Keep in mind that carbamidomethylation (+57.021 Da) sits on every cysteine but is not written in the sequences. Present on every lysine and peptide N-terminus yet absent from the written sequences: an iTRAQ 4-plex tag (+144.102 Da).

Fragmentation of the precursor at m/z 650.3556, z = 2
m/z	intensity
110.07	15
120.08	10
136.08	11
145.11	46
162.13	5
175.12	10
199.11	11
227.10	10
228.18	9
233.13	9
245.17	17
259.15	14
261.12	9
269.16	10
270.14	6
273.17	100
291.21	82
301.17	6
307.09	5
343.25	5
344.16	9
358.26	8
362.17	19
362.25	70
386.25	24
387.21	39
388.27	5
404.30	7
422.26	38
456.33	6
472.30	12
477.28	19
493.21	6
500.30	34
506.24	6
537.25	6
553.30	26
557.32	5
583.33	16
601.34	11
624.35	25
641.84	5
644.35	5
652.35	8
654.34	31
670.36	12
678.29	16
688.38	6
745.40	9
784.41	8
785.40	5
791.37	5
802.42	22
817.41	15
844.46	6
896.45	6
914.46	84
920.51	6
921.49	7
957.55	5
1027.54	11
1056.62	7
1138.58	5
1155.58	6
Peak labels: 291.21 y(1) +K, 422.26 y(2) +M, 553.30 y(3) +M, 654.34 y(4) +T, 817.41 y(5) +Y, 914.46 y(6) +P, 1027.54 y(7) +I, 273.17 b(1) +Q, 386.25 b(2) +I, 896.45 y(6)-H2O, 245.17 a(1), 358.26 a(2), 641.84 precursor-NH3^2, 233.13 int(PY-CO), 261.12 int(PY), 344.16 int(PYT-H2O), 362.17 int(PYT), 493.21 int(PYTM), 136.08 Imm-Y, 145.11 cleaved tag
Match: QIPYTMMK
Match confidence: very high
PTMs: only the fixed ones; Chemical formula: C53[13C]6H98N12[15N]2O14S2; Precursor error: -0.3 ppm; Explained intensity: 52%; Cleavages seen: 7 of 7; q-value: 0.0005; Measured neutral mass: 1298.697 Da

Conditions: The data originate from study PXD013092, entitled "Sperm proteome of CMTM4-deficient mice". Sample origin: Mus musculus. Proteins were subjected to digestion with trypsin. Acquisition was done on Q Exactive.